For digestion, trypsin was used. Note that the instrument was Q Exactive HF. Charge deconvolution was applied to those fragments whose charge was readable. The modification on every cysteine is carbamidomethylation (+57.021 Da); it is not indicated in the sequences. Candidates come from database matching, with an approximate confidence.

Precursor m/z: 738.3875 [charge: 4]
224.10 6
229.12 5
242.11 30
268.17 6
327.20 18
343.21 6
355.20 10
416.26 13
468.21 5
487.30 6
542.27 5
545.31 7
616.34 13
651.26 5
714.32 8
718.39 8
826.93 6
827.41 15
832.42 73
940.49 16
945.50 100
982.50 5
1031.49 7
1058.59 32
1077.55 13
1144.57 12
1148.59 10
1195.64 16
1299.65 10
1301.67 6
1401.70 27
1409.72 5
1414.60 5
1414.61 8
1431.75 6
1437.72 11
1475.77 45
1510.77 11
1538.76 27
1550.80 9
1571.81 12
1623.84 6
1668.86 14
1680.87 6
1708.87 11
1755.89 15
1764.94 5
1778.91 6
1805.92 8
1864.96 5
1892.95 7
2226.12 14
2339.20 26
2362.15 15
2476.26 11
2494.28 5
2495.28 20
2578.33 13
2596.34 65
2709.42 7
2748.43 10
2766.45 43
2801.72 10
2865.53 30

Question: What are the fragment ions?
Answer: 224.10 b3-H2O | 229.12 internal-LD | 242.11 b3 | 268.17 internal-PGL | 327.20 a4 | 355.20 b4 | 416.26 y4 | 616.34 y6 | 832.42 y8 | 945.50 y9 | 1058.59 y10 | 1195.64 y11 | 1475.77 p²⁺ | 1623.84 b16-NH3 | 1755.89 b17 | 1864.96 a18 | 1892.95 b18 | 2226.12 y20 | 2339.20 y21 | 2495.28 y23 | 2578.33 y24-H2O | 2596.34 y24 | 2709.42 y25 | 2748.43 y26-H2O | 2766.45 y26

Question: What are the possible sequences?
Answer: SPGLTGVLFDRPETVADHLLDTAELAGR [high]

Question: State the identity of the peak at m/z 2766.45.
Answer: That's y26 at m/z 2766.45, in other words the last 26 residues (GLTGVLFDRPETVADHLLDTAELAGR), charge 1+.